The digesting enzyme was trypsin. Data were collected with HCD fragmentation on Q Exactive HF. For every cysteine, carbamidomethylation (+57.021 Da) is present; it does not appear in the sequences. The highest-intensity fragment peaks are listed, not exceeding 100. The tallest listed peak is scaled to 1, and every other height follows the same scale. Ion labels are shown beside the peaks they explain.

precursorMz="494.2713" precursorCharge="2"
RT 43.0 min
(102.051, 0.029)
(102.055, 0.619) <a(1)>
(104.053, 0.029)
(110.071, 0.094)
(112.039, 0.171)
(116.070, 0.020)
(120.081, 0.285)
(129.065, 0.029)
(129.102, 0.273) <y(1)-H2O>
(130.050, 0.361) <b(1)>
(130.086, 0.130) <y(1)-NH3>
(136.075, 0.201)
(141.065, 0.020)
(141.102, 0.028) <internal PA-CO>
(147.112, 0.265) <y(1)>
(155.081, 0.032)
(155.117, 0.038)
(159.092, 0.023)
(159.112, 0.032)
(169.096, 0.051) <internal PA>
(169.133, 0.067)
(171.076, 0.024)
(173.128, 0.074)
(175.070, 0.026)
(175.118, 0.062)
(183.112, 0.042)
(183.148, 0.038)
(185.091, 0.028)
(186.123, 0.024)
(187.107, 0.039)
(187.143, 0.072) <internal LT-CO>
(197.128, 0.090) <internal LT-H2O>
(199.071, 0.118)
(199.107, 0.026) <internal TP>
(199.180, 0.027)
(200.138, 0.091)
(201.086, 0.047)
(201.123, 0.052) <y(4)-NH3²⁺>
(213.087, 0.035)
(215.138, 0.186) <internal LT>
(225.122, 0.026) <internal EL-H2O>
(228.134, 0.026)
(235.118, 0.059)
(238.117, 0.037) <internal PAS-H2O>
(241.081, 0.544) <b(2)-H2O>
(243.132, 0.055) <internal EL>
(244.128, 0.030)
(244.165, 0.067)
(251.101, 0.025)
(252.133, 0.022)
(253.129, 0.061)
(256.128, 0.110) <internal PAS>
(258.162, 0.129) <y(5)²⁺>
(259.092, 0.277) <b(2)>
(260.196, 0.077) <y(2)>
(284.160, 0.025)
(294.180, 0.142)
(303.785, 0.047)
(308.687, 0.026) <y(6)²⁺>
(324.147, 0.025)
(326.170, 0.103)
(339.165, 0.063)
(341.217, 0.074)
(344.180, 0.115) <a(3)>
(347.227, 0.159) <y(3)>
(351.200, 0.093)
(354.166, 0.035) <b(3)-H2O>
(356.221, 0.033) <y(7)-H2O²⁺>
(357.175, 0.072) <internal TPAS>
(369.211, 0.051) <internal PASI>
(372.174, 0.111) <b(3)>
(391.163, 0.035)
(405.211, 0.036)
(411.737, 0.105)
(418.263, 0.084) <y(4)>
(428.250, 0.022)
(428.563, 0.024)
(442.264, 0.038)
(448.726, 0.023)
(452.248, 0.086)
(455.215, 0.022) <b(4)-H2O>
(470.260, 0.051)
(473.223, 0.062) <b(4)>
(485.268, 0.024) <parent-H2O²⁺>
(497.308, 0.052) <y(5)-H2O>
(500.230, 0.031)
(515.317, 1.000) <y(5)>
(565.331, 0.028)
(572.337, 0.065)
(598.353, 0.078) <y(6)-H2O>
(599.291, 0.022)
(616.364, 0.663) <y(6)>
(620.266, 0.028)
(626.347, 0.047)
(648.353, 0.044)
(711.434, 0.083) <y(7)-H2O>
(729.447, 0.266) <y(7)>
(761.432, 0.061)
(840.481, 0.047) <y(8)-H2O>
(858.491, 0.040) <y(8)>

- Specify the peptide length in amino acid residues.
  The peptide has 9 residues.

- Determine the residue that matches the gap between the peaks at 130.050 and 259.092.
  The spacing of 129.042 matches glutamate (E), whose residue mass is 129.043.

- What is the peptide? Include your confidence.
  1. [Acetyl]-SELTPASIK [99%]

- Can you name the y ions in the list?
  y1, y2, y3, y4, y5, y6, y7 and y8.

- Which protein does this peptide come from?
  Heterogeneous nuclear ribonucleoprotein U-like protein 1 (LOC116303734, A0A6P8IS67, Actinia tenebrosa), residues 2 to 10.

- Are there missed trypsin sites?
  There are none.

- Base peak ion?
  The m/z 515.317 peak is y(5), meaning the last 5 residues (PASIK), charge 1+.